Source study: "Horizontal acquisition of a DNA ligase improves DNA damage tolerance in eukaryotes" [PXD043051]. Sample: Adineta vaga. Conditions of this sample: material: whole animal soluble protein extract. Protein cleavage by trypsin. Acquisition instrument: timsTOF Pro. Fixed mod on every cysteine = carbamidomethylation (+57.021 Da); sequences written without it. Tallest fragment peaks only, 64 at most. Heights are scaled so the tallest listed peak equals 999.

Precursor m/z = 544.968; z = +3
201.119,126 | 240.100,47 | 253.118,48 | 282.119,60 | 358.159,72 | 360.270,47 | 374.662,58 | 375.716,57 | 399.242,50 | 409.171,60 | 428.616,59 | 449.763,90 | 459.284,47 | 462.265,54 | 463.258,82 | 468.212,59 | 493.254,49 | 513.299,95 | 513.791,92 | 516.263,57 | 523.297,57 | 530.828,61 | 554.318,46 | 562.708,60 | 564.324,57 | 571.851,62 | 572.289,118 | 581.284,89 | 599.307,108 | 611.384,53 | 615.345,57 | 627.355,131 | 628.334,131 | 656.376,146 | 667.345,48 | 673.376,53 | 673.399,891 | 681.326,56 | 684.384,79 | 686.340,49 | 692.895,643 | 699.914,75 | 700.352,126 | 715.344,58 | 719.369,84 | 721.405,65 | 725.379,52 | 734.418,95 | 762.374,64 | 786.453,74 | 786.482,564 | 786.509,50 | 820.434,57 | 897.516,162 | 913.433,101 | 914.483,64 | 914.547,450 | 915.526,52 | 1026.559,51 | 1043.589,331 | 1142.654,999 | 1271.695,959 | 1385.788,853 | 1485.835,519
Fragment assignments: 673.399 -> y_5 | 786.482 -> y_6 | 914.547 -> y_7 | 1043.589 -> y_8 | 1142.654 -> y_9 | 1271.695 -> y_10 | 692.895 -> y_11++ | 462.265 -> y_11+++ | 1485.835 -> y_12 | 719.369 -> b_6 | 656.376 -> y_5-NH3 | 897.516 -> y_7-NH3 | 1026.559 -> y_8-NH3 | 513.299 -> y_8-H2O++ | 513.791 -> y_8-NH3++ | 627.355 -> y_10-H2O++ | 684.384 -> y_11-NH3++ | 734.418 -> y_12-H2O++ | 358.159 -> EVE internal
Candidate peptides: {"FTIEVEQIEQIRK": "very strong"}
Mods: none | Chemical formula: C73H121N19O23 | Calculated mass: 1631.8883 Da | Matched intensity: 63% | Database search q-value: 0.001 | Observed mass: 1631.882 Da | Order not shown by the fragments: E9-K13